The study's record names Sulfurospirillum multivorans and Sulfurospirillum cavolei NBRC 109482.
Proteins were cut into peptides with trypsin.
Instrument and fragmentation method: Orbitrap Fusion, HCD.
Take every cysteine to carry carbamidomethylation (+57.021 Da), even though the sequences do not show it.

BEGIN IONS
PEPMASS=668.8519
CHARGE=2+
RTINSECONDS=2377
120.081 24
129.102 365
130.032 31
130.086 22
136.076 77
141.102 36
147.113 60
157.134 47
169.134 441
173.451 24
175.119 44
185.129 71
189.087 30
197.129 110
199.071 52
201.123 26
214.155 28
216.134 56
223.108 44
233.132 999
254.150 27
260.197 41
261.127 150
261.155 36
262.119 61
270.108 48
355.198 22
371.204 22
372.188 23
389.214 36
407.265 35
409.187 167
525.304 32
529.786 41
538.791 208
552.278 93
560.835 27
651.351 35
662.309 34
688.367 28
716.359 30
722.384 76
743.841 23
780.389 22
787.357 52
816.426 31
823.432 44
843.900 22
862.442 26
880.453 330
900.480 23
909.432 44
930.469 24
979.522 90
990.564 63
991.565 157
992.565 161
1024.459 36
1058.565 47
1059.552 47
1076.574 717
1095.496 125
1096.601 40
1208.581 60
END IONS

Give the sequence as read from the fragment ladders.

For the precursor at m/z 668.8519 in charge state 2+, the neutral mass is 1335.689 Da.

In the y series, reading runs from the C-terminus and begins at water plus a proton (19.018):
y1 147.113: +128.095 = K
y2 261.155: +114.042 = N
y3 389.214: +128.059 = Q
y4 552.278: +163.064 = Y
y6 722.384: +170.106 = a gap that fits A + V, or G + L/I (order open)
y7 823.432: +101.048 = T
y8 880.453: +57.021 = G
y9 979.522: +99.069 = V
y10 1076.574: +97.052 = P
From the final y ion to the whole peptide (MH+): 260.12 = a gap that fits L/I + M(+15.99), or P + Y (order open)

The steps fix [260.12]PVGT[170.106]YQNK, where a mass stands for residues that they leave open.

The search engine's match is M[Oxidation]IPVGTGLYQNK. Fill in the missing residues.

260.12 = M[Oxidation]I (calculated 260.119)
170.106 = GL (calculated 170.106)
Its calculated mass is 1335.686 Da, and the precursor gives 1335.689.

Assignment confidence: firm, 99%
Identified fragments: 129.10 is y1-H2O; 130.09 is y1-NH3; 136.08 is Imm-Y; 147.11 is y1; 197.13 is b2-CH4SO; 233.13 is a2; 254.15 is internal PVG; 261.13 is b2; 261.16 is y2; 355.20 is internal PVGT; 371.20 is y3-H2O; 372.19 is y3-NH3; 389.21 is y3; 525.30 is internal PVGTGL; 529.79 is y10-H2O++; 538.79 is y10++; 552.28 is y4; 722.38 is y6; 823.43 is y7; 862.44 is y8-H2O; 880.45 is y8; 930.47 is b9-H2O; 979.52 is y9; 1058.57 is y10-H2O; 1059.55 is y10-NH3; 1076.57 is y10